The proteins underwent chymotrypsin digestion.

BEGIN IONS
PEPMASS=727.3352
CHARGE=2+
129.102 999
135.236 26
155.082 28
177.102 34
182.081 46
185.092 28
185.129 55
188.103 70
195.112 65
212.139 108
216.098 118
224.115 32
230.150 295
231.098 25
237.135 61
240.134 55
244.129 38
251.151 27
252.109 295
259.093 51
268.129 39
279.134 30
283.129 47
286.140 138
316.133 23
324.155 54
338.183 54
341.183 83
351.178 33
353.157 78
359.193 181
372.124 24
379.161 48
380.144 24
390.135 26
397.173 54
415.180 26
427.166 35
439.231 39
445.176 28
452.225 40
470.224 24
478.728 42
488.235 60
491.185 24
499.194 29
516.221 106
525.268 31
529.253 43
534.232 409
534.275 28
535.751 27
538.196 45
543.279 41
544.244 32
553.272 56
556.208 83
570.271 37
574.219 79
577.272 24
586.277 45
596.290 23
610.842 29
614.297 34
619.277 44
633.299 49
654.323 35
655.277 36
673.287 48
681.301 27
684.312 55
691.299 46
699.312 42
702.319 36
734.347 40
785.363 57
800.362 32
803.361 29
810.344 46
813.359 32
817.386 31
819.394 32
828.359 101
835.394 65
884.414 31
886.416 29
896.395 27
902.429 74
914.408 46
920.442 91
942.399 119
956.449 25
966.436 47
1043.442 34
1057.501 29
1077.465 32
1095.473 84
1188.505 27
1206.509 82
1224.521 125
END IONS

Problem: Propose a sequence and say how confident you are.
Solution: TKEEMTTVHNTY
Certainty: firm, 99%

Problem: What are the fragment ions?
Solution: 182.081 = y1, 212.139 = b2-H2O, 230.150 = b2, 283.129 = y2, 338.183 = internal-TVH, 341.183 = b3-H2O, 351.178 = internal-VHN, 353.157 = internal-HNT, 359.193 = b3, 372.124 = internal-EEM-H2O, 379.161 = y3-H2O, 380.144 = y3-NH3, 390.135 = internal-EEM, 397.173 = y3, 439.231 = internal-TTVH, 452.225 = internal-TVHN, 470.224 = b4-H2O, 488.235 = b4, 516.221 = y4-H2O, 529.253 = b9++, 534.232 = y4, 577.272 = b10-H2O++, 586.277 = b10++, 619.277 = b5, 633.299 = y5, 702.319 = b6-H2O, 734.347 = y6, 803.361 = b7-H2O, 817.386 = y7-H2O, 835.394 = y7, 902.429 = b8-H2O, 920.442 = b8, 966.436 = y8, 1057.501 = b9, 1077.465 = y9-H2O, 1095.473 = y9, 1206.509 = y10-H2O, 1224.521 = y10

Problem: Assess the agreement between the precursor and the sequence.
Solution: Against the calculated m/z of 727.3350, the error is +0.2 ppm.

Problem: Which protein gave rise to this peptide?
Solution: Guanyl-specific ribonuclease pgl-1 (pgl-1, Q9TZQ3), residues 474 to 485.

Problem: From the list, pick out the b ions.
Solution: b2, b3, b4, b5, b8, b9 and b10.